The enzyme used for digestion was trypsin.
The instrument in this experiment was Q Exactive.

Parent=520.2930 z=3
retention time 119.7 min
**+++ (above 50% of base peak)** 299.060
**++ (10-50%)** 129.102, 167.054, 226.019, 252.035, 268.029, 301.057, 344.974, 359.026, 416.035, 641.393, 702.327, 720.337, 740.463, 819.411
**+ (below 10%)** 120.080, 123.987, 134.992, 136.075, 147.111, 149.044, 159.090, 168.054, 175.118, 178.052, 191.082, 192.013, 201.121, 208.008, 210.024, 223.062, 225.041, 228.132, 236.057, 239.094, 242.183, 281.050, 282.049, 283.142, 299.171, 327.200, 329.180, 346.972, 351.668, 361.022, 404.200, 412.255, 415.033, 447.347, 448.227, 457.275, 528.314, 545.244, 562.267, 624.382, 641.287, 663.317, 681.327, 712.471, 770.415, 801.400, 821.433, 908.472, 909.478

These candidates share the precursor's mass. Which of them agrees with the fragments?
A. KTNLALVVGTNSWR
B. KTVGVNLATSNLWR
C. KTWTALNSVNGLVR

The answer is A, KTNLALVVGTNSWR. Matches (b and y ions) = 10 for A, 1 for B and 1 for C.

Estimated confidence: 0.99
Peak identities: 159.090: imm. W, 175.118: y1, 299.171: int(NLA), 329.180: int(TNL), 351.668: y6-H2O(2+), 412.255: int(NLAL), 448.227: y3, 457.275: b4, 528.314: b5, 545.244: y4-NH3, 562.267: y4, 641.393: b6, 663.317: y5, 702.327: y6-H2O, 712.471: a7, 720.337: y6, 740.463: b7, 801.400: y7-H2O, 819.411: y7